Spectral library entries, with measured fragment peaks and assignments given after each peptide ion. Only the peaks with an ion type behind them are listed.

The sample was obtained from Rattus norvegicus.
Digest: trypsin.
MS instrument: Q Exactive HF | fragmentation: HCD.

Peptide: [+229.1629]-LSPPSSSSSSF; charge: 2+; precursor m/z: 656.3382
120.081 25 immonium F
166.087 21 y1
230.171 97 whole tag
253.118 22 y2
315.260 19 a1
343.255 100 b1
430.288 29 b2
693.413 8 b5-H2O
780.453 9 b6-H2O
798.456 14 b6
885.489 12 b7
954.512 7 b8-H2O
972.518 9 b8
Assignment confidence: 0.99

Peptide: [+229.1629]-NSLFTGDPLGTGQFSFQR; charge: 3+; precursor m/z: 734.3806
120.081 25 immonium F
159.076 9 internal TG
175.119 26 y1
183.149 30 internal PL-CO
211.143 9 internal PL
230.171 22 whole tag
268.166 9 internal PLG
274.103 16 internal TGD
431.248 12 b2
450.246 7 y3
537.279 17 y4
544.330 37 b3
619.322 9 y11^2
684.346 21 y5
691.400 40 b4
792.452 7 b5
812.396 8 y6
849.460 10 b6
869.427 33 y7
946.481 7 b7-H2O
964.495 100 b7
970.477 15 y8
1009.488 12 y9-H2O
1010.471 11 y9-NH3
1027.496 57 y9
1140.567 9 y10
1237.646 15 y11
Assignment confidence: 0.99

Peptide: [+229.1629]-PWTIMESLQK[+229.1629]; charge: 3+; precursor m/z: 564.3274
101.071 9 immonium Q
102.056 18 immonium E
104.053 45 immonium M
159.090 5 immonium W
173.128 13 internal SL-CO
201.122 9 internal SL
230.171 35 whole tag
244.157 9 y2-NH3^2
261.090 16 internal ME
330.113 11 internal MES-H2O
348.122 5 internal MES
376.276 90 y1
486.326 9 y2-H2O
487.309 27 y2-NH3
504.335 100 y2
513.297 8 b2
596.341 14 b3-H2O
614.350 48 b3
617.422 19 y3
704.453 23 y4
709.422 12 b4-H2O
727.435 74 b4
833.495 10 y5
858.473 28 b5
987.524 18 b6
1056.540 21 b7-H2O
1074.554 15 b7
Assignment confidence: 0.99

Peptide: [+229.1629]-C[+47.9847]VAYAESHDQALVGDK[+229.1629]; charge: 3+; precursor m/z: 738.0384
101.072 5 immonium Q
110.072 32 immonium H
136.076 6 immonium Y
225.098 7 internal SH
230.171 28 whole tag
253.094 5 internal HD
340.127 5 internal SHD
376.276 47 y1
381.164 79 b1
480.233 100 b2
491.304 13 y2
523.276 4 a3
548.325 98 y3
551.270 74 b3
606.333 12 y9^2
647.394 64 y4
649.850 10 y10^2
686.338 9 a4
691.298 10 b10^2
714.335 24 b4
726.817 12 b11^2
749.890 21 y12^2
760.480 39 y5
785.372 7 b5
831.514 17 y6
866.941 19 y14^2
916.470 12 y15^2
942.545 8 y7-NH3
959.577 12 y7
1074.602 18 y8
Assignment confidence: 0.90